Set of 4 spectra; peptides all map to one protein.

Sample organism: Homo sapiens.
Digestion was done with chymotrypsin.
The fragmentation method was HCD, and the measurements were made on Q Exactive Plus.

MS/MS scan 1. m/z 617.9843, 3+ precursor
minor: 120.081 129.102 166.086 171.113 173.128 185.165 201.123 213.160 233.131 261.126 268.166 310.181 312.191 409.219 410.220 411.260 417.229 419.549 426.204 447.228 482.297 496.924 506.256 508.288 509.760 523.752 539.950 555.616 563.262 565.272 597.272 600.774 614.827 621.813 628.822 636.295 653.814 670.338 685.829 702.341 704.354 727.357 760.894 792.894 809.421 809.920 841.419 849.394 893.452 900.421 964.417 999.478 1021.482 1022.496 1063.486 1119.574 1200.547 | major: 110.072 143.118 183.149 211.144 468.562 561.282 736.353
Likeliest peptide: GLPITVAHVDGQTHM[Oxidation]LF
Match confidence: 99%
Runners-up: n/a
Matched peaks: {"166.086": "y1", "426.204": "y3", "563.262": "y4", "849.394": "y7", "964.417": "y8", "1063.486": "y9", "1200.547": "y10", "600.774": "y10²⁺", "636.295": "y11²⁺", "685.829": "y12²⁺", "736.353": "y13²⁺", "792.894": "y14²⁺", "841.419": "y15²⁺", "561.282": "y15³⁺", "171.113": "b2", "268.166": "b3", "482.297": "b5", "900.421": "y8-CH4SO", "704.354": "y13-CH4SO²⁺", "760.894": "y14-CH4SO²⁺", "809.421": "y15-CH4SO²⁺", "143.118": "a2", "312.191": "int PIT", "409.219": "int TVAH", "411.260": "int PITV", "110.072": "imm. H", "120.081": "imm. F", "809.920": "y15-CH4SO²⁺ M+1"}

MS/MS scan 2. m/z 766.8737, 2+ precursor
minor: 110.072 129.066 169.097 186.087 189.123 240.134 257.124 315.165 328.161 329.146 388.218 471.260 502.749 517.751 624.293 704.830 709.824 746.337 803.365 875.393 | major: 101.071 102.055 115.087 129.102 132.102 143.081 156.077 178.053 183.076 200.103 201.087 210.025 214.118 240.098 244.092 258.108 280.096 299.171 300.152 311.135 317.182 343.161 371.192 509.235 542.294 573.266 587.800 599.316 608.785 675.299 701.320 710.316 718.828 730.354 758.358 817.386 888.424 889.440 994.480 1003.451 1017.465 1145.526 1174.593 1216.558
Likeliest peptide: AAAEKAGMSAEQAQGL
Match confidence: 99%
Runners-up: n/a
Matched peaks: {"132.102": "y1", "189.123": "y2", "317.182": "y3", "388.218": "y4", "143.081": "b2", "214.118": "b3", "343.161": "b4", "471.260": "b5", "542.294": "b6", "599.316": "b7", "730.354": "b8", "817.386": "b9", "888.424": "b10", "1017.465": "b11", "509.235": "b11²⁺", "1145.526": "b12", "573.266": "b12²⁺", "1216.558": "b13", "608.785": "b13²⁺", "701.320": "b15²⁺", "299.171": "y3-H2O", "300.152": "y3-NH3", "371.192": "y4-NH3", "115.087": "a2", "315.165": "a4", "758.358": "prec-NH3²⁺", "129.066": "int AG", "183.076": "int AE-H2O", "186.087": "int QG", "200.103": "int QA", "201.087": "int AE", "240.098": "int EQ-H2O", "257.124": "int AQG", "258.108": "int EQ", "311.135": "int AEQ-H2O", "328.161": "int QAQ", "329.146": "int AEQ", "101.071": "imm. Q", "102.055": "imm. E"}

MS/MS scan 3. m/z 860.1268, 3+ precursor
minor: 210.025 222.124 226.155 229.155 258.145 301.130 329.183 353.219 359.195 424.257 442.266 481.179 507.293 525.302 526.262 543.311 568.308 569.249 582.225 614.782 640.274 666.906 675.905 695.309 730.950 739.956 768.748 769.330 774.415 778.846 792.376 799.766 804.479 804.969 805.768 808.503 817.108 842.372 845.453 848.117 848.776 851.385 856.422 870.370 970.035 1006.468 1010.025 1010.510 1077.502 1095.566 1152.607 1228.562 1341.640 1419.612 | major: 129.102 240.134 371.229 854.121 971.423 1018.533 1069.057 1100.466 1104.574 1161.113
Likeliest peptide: EKIATPKVKNQLKETTEAAC[Carbamidomethyl]RY
Match confidence: 99%
Runners-up: n/a
Matched peaks: {"569.249": "y4", "769.330": "y6", "870.370": "y7", "971.423": "y8", "1100.466": "y9", "1228.562": "y10", "614.782": "y10²⁺", "1341.640": "y11", "792.376": "y13²⁺", "856.422": "y14²⁺", "1018.533": "y17²⁺", "1069.057": "y18²⁺", "1104.574": "y19²⁺", "1161.113": "y20²⁺", "774.415": "y20³⁺", "817.108": "y21³⁺", "258.145": "b2", "371.229": "b3", "442.266": "b4", "543.311": "b5", "675.905": "b12²⁺", "739.956": "b13²⁺", "804.479": "b14²⁺", "970.035": "b17²⁺", "1010.025": "y17-NH3²⁺", "1095.566": "y19-H2O²⁺", "1152.607": "y20-NH3²⁺", "240.134": "b2-H2O", "353.219": "b3-H2O", "424.257": "b4-H2O", "525.302": "b5-H2O", "666.906": "b12-H2O²⁺", "730.950": "b13-H2O²⁺", "854.121": "prec-H2O³⁺", "226.155": "int PK", "359.195": "int KET"}

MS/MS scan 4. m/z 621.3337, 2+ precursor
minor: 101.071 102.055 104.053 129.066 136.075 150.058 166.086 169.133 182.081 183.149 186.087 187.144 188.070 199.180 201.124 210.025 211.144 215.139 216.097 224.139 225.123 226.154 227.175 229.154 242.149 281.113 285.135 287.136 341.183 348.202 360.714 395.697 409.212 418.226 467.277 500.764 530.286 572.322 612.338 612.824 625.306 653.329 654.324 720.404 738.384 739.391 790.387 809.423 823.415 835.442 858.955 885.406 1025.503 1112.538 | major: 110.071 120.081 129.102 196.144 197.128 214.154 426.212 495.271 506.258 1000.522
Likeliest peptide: QIPIHFPKDF
Match confidence: 90%
Runners-up: n/a
Matched peaks: {"166.086": "y1", "281.113": "y2", "409.212": "y3", "506.258": "y4", "653.329": "y5", "790.387": "y6", "395.697": "y6²⁺", "1000.522": "y8", "500.764": "y8²⁺", "242.149": "b2", "224.139": "b2-H2O", "225.123": "b2-NH3", "572.322": "b5-NH3", "530.286": "b9-NH3²⁺", "101.071": "a1", "214.154": "a2", "612.824": "prec-NH3²⁺", "183.149": "int IP-CO", "211.144": "int IP", "226.154": "int PK", "285.135": "int HF", "341.183": "int PKD", "348.202": "int PIH", "495.271": "int PIHF", "110.071": "imm. H", "120.081": "imm. F"}

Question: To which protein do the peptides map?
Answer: Glutathione S-transferase kappa 1 (GSTK1, Q9Y2Q3).

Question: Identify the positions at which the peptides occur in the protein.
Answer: QIPIHFPKDF (78-87), AAAEKAGMSAEQAQGL (140-155), EKIATPKVKNQLKETTEAACRY (157-178), GLPITVAHVDGQTHMLF (182-198).

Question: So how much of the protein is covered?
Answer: 65 of 226 residues; coverage 29%.